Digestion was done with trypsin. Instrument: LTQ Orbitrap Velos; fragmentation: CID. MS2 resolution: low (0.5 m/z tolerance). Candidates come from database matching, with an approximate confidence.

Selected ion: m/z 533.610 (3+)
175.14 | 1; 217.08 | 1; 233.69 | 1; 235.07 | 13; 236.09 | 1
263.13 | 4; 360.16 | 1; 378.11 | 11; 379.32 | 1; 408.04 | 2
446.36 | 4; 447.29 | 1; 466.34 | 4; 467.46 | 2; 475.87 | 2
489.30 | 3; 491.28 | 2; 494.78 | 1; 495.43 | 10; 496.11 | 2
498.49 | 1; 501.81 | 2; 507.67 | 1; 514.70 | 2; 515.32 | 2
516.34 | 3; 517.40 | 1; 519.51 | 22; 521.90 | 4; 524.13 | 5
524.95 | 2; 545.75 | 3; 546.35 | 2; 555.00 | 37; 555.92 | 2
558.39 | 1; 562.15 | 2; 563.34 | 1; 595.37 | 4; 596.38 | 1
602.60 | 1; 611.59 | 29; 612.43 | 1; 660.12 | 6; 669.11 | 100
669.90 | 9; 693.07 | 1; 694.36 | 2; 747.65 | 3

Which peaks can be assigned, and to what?
y3 466.34; y4 595.37; y5 694.36; y8^2 519.51; y9^2 555.00; y10^2 611.59; y11^2 669.11; y12^3 495.43; b2 263.13; b3 378.11; b4 491.28; b5 562.15; a2 235.07; b5 13C 563.34; y4 13C 596.38

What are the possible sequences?
DFDLASQKVEYKR 0.99

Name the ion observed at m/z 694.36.
The signal at m/z 694.36 corresponds to y5, namely the last 5 residues (VEYKR), charge 1+.

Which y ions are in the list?
y3, y4, y5, y8, y9, y10, y11 and y12.